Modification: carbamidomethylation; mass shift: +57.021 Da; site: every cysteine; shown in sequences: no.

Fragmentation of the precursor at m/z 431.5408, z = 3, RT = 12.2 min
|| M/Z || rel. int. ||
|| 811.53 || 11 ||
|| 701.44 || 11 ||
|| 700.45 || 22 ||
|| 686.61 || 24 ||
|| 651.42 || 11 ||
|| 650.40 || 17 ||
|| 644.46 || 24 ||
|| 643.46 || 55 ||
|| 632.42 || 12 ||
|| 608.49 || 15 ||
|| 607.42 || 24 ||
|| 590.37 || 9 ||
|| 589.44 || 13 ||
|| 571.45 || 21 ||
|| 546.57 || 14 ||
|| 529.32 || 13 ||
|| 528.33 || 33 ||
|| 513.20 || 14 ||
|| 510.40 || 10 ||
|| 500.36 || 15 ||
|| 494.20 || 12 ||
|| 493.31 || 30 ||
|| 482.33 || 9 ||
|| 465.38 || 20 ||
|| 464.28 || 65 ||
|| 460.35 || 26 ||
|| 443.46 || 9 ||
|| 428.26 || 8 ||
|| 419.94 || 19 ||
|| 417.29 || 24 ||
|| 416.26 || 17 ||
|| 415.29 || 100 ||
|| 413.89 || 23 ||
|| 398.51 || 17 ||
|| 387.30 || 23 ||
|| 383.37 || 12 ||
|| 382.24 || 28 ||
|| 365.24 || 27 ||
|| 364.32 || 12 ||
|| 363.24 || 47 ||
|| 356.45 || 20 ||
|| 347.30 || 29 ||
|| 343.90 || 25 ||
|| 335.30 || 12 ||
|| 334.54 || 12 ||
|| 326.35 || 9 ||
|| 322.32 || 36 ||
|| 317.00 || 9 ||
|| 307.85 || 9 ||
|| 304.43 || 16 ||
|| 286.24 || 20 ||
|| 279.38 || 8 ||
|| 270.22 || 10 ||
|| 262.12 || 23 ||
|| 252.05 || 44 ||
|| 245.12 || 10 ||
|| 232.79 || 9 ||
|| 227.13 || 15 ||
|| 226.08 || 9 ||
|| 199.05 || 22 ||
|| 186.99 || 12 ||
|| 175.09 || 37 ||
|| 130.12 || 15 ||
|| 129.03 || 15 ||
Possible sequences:
1) REEIDGETTSR	high
Molecular formula: C50H85N17O23 | Theoretical neutral mass: 1291.6004 Da | Precursor error: +0.1 ppm | Cleavages seen: 8 of 10 | Source protein: Lipoprotein (KEC54_17305, A0A1P8QSJ1) | Taxon: Methylorubrum extorquens | Order taken from the database: R1-E2, E3-I4
Fragment ions: 415.29 is b3 or b7++; 464.28 is y4; 643.46 is b5; 363.24 is y3; 175.09 is y1; 322.32 is b5++; 528.33 is b4; 644.46 is b5 isotope; 262.12 is y2; 387.30 is a3; 700.45 is b6; 465.38 is y4 isotope; 286.24 is b2; 650.40 is y6; 529.32 is b4 isotope; 364.32 is y3 isotope; 701.44 is b6 isotope

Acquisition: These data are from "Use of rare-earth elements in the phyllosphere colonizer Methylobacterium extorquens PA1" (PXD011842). Derived from Methylorubrum extorquens PA1. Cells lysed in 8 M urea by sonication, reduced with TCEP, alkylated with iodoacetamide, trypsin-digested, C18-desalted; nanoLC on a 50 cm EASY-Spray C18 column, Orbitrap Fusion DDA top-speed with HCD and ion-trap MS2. Sample conditions: strain: PA1; material: bacterial cells. The peptides come from proteins digested with trypsin. Note that the data were acquired on Orbitrap Fusion with HCD fragmentation. Low-resolution MS/MS; allow 0.5 m/z on fragment masses.